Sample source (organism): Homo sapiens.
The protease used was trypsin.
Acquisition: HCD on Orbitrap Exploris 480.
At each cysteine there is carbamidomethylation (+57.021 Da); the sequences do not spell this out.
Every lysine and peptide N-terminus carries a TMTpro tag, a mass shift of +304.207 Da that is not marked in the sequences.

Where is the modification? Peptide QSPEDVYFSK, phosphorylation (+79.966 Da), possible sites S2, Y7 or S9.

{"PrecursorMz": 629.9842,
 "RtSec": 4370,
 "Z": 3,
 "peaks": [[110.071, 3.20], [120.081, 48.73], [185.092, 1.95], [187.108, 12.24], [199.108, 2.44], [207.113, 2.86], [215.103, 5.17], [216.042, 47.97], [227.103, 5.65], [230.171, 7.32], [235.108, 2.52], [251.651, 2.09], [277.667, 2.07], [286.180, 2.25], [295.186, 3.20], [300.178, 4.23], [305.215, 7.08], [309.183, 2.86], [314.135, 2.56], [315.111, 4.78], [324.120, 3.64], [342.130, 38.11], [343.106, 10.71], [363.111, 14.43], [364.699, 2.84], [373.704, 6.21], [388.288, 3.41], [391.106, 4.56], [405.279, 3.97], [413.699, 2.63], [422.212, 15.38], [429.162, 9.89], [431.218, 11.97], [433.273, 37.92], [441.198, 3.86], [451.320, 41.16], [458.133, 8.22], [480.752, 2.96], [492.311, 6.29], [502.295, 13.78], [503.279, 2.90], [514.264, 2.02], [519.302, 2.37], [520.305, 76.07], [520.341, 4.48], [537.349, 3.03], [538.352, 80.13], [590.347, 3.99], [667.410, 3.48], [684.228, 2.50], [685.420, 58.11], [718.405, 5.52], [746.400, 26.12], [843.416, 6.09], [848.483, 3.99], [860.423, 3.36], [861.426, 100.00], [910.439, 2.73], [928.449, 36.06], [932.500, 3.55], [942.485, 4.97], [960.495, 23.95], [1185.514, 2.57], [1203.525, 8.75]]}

The position is Y7, as in QSPEDVY[Phospho]FSK. Y7, not S9, is consistent with y2 at 538.352, y3 at 685.420 and b7 at 1203.525. Putting the modification on Y7 matches b2 at 520.305, b5 at 861.426 and y4 at 928.449; putting it on S2 does not.

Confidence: 99%
Peak identities: 120.081 = immonium F, 185.092 = int. SP, 187.108 = int. DV-28, 199.108 = int. PE-28, 207.113 = int. FS-28, 215.103 = int. DV, 216.042 = immonium Y(ph), 227.103 = int. PE, 235.108 = int. FS, 305.215 = whole tag, 314.135 = int. SPE, 315.111 = int. VY[Phospho]-28, 324.120 = int. PED-18, 342.130 = int. PED, 343.106 = int. VY[Phospho], 363.111 = int. Y[Phospho]F-28, 391.106 = int. Y[Phospho]F, 405.279 = a1, 429.162 = int. SPED, 433.273 = b1, 441.198 = int. PEDV, 451.320 = y1, 458.133 = int. DVY[Phospho], 492.311 = a2, 502.295 = b2-18, 503.279 = b2-17, 514.264 = y5^2, 520.305 = b2, 520.341 = y2-18, 538.352 = y2, 667.410 = y3-18, 684.228 = int. PEDVY[Phospho], 685.420 = y3, 718.405 = a4, 746.400 = b4, 843.416 = b5-18, 861.426 = b5, 910.439 = y4-18, 928.449 = y4, 932.500 = a6, 942.485 = b6-18, 960.495 = b6, 1185.514 = b7-18, 1203.525 = b7